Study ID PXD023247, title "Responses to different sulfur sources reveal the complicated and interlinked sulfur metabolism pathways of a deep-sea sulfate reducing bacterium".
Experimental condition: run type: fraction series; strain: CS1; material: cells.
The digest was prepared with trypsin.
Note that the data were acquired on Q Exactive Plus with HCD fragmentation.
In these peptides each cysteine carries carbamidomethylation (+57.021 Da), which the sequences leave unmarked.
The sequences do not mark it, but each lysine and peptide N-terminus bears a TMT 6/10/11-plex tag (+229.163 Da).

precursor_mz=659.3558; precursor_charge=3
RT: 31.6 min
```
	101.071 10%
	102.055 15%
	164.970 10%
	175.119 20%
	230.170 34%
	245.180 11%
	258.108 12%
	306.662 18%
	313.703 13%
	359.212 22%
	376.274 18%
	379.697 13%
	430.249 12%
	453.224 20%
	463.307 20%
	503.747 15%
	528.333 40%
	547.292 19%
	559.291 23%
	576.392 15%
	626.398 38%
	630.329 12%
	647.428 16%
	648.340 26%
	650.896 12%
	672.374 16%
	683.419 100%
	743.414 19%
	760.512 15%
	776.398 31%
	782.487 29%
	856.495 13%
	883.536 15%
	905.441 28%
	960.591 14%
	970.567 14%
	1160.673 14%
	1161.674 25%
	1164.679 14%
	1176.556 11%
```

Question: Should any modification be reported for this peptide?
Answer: No.

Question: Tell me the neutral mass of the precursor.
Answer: M = (m/z − 1.00728) × 3 = 1975.046 Da.

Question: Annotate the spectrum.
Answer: 175.119 (y1+) | 626.398 (y5+) | 313.703 (y5++) | 683.419 (y6+) | 782.487 (y7+) | 883.536 (y8+) | 970.567 (y9+) | 547.292 (b3+) | 648.340 (b4+) | 776.398 (b5+) | 905.441 (b6+) | 630.329 (b4-H2O+) | 1176.556 (b9-H2O+) | 258.108 (int. QE) | 101.071 (imm(Q)) | 102.055 (imm(E)) | 230.170 (intact tag)

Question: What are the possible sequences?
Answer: {"TDTTQETSTVGPLQIR": "99%"}
Apparently also in the isolation window: EAELALSK/2 at m/z 659.90, with 376.274 (y1+) | 430.249 (b2+) | 463.307 (y2+) | 559.291 (b3+) | 576.392 (y3+) | 647.428 (y4+) | 672.374 (b4+) | 743.414 (b5+) | 760.512 (y5+) | 856.495 (b6+) | 960.591 (y7+)